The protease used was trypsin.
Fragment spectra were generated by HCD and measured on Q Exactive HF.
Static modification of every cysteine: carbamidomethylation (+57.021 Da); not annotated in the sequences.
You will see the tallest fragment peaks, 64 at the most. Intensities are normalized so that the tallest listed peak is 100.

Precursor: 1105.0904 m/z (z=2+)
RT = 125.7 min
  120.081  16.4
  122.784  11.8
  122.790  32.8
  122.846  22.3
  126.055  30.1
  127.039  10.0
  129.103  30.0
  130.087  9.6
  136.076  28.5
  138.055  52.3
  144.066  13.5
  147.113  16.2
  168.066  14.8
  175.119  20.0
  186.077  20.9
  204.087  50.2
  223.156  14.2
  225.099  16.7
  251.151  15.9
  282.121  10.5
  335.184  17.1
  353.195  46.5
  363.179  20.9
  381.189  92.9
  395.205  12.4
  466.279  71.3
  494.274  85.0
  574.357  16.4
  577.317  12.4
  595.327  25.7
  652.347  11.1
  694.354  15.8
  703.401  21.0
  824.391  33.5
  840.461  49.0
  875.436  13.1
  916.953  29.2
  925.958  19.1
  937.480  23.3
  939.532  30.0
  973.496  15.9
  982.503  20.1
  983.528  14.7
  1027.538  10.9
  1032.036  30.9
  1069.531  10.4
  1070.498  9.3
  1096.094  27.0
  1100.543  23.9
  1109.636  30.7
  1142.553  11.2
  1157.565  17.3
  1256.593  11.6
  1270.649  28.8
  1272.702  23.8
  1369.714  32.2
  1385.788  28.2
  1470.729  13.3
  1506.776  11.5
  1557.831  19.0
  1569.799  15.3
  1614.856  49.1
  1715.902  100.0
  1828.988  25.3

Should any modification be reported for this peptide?
Modifications to report: none.

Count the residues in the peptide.
21 amino acid residues.

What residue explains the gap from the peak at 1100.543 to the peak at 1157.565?
The observed gap, 57.022, agrees with the residue mass of glycine (G), 57.021.

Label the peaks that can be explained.
129.10 = a2, 130.09 = y1-NH3, 136.08 = immonium Y, 147.11 = y1, 223.16 = internal-HI-CO, 225.10 = internal-SH, 251.15 = internal-HI, 282.12 = internal-GSH, 353.20 = a4, 363.18 = b4-H2O, 381.19 = b4, 395.21 = internal-GSHI, 466.28 = a5, 494.27 = b5, 574.36 = y5, 577.32 = b6-H2O, 595.33 = b6, 652.35 = b7, 703.40 = y6, 824.39 = b9, 840.46 = y7, 875.44 = b17²⁺, 916.95 = b18-H2O²⁺, 925.96 = b18²⁺, 937.48 = b10, 939.53 = y8, 973.50 = b19-H2O²⁺, 982.50 = b19²⁺, 983.53 = y18²⁺, 1032.04 = b20²⁺, 1096.09 = precursor-H2O²⁺, 1100.54 = b11, 1109.64 = y10, 1157.57 = b12, 1270.65 = b13, 1272.70 = y11, 1369.71 = b14, 1385.79 = y12, 1506.78 = b15, 1557.83 = y14, 1614.86 = y15, 1715.90 = y16, 1828.99 = y17

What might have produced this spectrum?
1) VGSHITGGDLYGIVHENTLVK | secure

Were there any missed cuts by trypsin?
Zero.

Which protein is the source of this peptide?
H(+)-transporting two-sector ATPase (100037424, A1E9B3), residues 143 to 163.

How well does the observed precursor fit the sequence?
Error +5.6 ppm vs. calculated m/z 1105.0842.

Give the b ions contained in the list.
b4, b5, b6, b7, b9, b10, b11, b12, b13, b14, b15, b17, b18, b19 and b20.